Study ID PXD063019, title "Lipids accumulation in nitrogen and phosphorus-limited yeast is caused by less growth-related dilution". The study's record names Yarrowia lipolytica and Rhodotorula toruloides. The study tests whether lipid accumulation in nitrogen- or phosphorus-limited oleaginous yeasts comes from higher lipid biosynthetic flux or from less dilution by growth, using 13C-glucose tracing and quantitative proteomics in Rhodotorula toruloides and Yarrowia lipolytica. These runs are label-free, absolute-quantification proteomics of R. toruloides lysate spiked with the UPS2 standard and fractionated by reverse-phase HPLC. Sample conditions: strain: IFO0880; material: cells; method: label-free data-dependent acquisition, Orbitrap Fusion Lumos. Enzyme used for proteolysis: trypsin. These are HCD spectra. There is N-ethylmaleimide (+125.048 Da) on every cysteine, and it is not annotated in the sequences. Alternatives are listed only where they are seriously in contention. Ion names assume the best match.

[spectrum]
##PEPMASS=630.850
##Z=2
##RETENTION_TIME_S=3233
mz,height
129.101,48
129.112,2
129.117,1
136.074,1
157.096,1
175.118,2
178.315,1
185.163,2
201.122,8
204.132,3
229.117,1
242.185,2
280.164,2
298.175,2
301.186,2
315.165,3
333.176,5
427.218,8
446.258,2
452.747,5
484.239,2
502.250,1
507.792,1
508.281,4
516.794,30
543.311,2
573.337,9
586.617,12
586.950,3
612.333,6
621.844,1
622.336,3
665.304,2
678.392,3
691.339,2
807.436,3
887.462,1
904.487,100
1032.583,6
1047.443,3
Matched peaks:
175.118	y1 +R
678.392	y5
807.436	y6 +E
904.487	y7 +P
452.747	y7^2+
1032.583	y8 +K
516.794	y8^2+
573.337	y9^2+ +I
229.117	b2 +DI
887.462	y7-NH3
507.792	y8-H2O^2+
508.281	y8-NH3^2+
201.122	a2
621.844	precursor-H2O^2+
622.336	precursor-NH3^2+
242.185	int. IK
129.112	imm R
136.074	imm Y
First choice: DIKPENLLYR
Probability correct: 75%
Close rivals: DLKPENILYR 20%
These differ only by I and L, which have the same mass.